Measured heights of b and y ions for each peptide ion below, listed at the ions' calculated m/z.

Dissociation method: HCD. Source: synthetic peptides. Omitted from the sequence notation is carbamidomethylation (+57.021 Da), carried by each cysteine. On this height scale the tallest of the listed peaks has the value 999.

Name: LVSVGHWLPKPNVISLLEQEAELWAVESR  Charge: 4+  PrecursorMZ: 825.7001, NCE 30
-----
175.119		226 [y1]
213.160		227 [b2]
262.151		299 [y2]
374.193		73 [y6^2]
391.194		272 [y3]
490.262		385 [y4]
495.256		50 [y8^2]
514.305		54 [b14^3]
561.299		764 [y5]
593.341		102 [b6]
747.378		999 [y6]
779.420		70 [b7]
860.462		350 [y7]
871.012		238 [b16^2]
892.504		453 [b8]
927.554		207 [b17^2]
989.505		281 [y8]
992.075		236 [b18^2]
1056.104		122 [b19^2]
1060.542		342 [y9]
1120.625		106 [b20^2]
1220.665		99 [b22^2]
-----

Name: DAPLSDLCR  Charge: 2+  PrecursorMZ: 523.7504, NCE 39
-----
175.119		123 [y1]
187.071		53 [b2]
284.124		53 [b3]
335.150		41 [y2]
430.718		75 [y7^2]
448.234		415 [y3]
563.261		133 [y4]
650.293		999 [y5]
763.377		583 [y6]
860.429		212 [y7]
-----

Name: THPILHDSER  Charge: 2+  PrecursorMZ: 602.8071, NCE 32
-----
175.119		33 [y1]
239.114		592 [b2]
336.167		16 [b3]
378.685		40 [y6^2]
391.194		77 [y3]
483.754		241 [y8^2]
506.221		22 [y4]
552.283		41 [y9^2]
643.279		67 [y5]
756.363		94 [y6]
869.448		59 [y7]
966.500		999 [y8]
-----

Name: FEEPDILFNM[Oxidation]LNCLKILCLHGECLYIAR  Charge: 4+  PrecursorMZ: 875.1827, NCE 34
-----
175.119		235 [y1]
246.156		63 [y2]
277.118		999 [b2]
359.240		49 [y3]
406.161		208 [b3]
522.303		75 [y4]
559.774		251 [y9^2]
616.316		56 [y10^2]
696.332		76 [y11^2]
749.392		59 [y18^3]
752.874		53 [y12^2]
795.418		139 [y6]
798.404		53 [y19^3]
809.416		142 [y13^2]
836.418		101 [y20^3]
873.463		107 [y14^2]
885.441		123 [y21^3]
923.135		89 [y22^3]
924.461		122 [y7]
930.005		48 [y15^2]
981.482		488 [y8]
1010.020		82 [y16^2]
1031.523		73 [y25^3]
1067.042		154 [y17^2]
1118.541		289 [y9]
1123.584		122 [y18^2]
1231.625		88 [y10]
1254.123		81 [y20^2]
1327.657		75 [y21^2]
1391.656		137 [y11]
1504.740		109 [y12]
1617.824		65 [y13]
-----

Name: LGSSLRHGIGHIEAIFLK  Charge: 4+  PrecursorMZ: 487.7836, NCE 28
-----
147.113		129 [y1]
171.113		87 [b2]
204.136		19 [y3^2]
258.145		26 [b3]
260.197		42 [y2]
407.265		21 [y3]
476.928		31 [b14^3]
535.319		30 [y14^3]
558.307		105 [b11^2]
564.330		54 [y15^3]
591.386		50 [y5]
593.341		306 [y16^3]
599.353		27 [y11^2]
612.348		999 [y17^3]
679.370		25 [b13^2]
714.889		98 [b14^2]
720.429		72 [y6]
771.431		47 [b15^2]
833.513		34 [y7]
844.965		60 [b16^2]
845.991		28 [y15^2]
-----

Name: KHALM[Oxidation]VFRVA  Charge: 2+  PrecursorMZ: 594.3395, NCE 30
-----
189.123		23 [y2]
266.161		193 [b2]
337.198		93 [b3]
345.224		46 [y3]
450.282		44 [b4]
492.293		63 [y4]
500.281		77 [b8^2]
530.292		999 [y9^2]
549.816		64 [b9^2]
591.361		63 [y5]
597.318		21 [b5]
696.386		18 [b6]
738.397		91 [y6]
851.481		205 [y7]
922.518		483 [y8]
999.556		13 [b8]
1059.577		112 [y9]
-----